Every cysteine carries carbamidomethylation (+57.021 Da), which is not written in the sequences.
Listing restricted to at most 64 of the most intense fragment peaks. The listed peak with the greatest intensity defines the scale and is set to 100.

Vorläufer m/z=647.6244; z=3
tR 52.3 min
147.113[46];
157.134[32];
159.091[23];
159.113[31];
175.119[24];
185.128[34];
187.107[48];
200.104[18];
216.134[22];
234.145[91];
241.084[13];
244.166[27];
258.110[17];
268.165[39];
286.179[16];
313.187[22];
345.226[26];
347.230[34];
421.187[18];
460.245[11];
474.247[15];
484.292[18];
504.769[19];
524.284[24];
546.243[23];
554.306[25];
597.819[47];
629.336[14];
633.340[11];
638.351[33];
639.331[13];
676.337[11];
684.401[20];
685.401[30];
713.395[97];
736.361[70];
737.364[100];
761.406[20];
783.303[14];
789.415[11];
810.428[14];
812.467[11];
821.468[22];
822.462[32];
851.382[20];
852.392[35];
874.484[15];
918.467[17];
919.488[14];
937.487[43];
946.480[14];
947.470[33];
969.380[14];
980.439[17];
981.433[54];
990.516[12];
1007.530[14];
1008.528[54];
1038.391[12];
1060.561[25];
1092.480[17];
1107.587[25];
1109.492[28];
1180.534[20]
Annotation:
147.113	y1 +K
244.166	y2 +P
187.107	y3++ +E
713.395	y6 +PSR
812.467	y7 +V
783.303	b7
969.380	b8 +W
159.091	imm W
Top candidate: TNHEADDWCVPSREPK, highly likely
Mods: only the fixed ones
Molecular formula: C81H121N25O29S
Monoisotopic mass: 1939.8483 Da
Precursor error: +1.6 ppm
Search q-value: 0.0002
Protein's organism: Rattus norvegicus
Measured neutral mass: 1939.851 Da
Residues whose order the peaks leave open: T1-D7, P11-R13

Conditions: Species sampled: Rattus norvegicus. The sample: strain: Sprague-Dawley; material: liver; treatment: disulfiram; dose: 100 mg/kg body weight; medium: standard diet; time: 12 weeks. Digestion of the proteins employed trypsin. MS instrument: Q Exactive | fragmentation: HCD.